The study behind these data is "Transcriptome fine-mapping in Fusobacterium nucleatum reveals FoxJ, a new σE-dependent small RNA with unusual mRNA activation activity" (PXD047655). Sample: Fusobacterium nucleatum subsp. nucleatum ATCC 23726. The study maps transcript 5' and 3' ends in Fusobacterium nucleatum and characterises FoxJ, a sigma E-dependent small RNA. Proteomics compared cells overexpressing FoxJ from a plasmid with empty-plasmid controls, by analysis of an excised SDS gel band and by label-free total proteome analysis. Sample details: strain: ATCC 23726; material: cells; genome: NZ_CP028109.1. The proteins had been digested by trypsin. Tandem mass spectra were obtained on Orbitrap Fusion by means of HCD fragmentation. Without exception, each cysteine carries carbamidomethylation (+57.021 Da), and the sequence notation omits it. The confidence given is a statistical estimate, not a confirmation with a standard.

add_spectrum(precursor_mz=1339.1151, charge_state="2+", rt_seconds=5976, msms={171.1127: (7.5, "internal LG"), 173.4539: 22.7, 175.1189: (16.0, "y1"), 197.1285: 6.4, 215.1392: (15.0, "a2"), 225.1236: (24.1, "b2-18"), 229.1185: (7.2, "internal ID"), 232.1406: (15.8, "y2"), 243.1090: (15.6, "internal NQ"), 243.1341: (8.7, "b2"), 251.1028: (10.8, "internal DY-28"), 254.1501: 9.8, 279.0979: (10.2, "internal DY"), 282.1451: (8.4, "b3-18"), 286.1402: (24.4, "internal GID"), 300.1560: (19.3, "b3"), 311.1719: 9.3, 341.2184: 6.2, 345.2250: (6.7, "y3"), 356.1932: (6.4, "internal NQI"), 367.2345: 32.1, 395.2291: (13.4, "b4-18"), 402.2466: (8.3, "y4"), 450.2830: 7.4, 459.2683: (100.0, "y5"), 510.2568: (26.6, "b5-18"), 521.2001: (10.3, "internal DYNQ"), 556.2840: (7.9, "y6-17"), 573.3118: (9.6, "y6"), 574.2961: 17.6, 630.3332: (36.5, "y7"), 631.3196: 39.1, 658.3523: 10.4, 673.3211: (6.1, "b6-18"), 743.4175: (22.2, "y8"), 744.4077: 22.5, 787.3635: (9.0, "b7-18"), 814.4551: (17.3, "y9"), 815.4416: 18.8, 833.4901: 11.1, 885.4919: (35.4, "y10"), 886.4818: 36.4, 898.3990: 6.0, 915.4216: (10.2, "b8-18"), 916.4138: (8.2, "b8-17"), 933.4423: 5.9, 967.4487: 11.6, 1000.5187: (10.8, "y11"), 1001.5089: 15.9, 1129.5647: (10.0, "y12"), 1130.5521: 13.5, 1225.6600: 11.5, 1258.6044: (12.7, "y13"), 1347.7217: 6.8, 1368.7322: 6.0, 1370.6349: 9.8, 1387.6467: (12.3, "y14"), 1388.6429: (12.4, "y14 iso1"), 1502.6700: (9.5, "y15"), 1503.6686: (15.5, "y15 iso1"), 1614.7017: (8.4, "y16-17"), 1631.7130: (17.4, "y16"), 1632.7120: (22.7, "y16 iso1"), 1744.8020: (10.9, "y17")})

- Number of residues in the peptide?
  25 residues.

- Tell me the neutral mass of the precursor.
  (m/z − 1.00728) × 2 = 2676.216 Da.

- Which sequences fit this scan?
  ELGIDYNQIEDEEEDAALGNGGLGR
Confidence in the match: 99%

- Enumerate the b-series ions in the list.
  b2 and b3.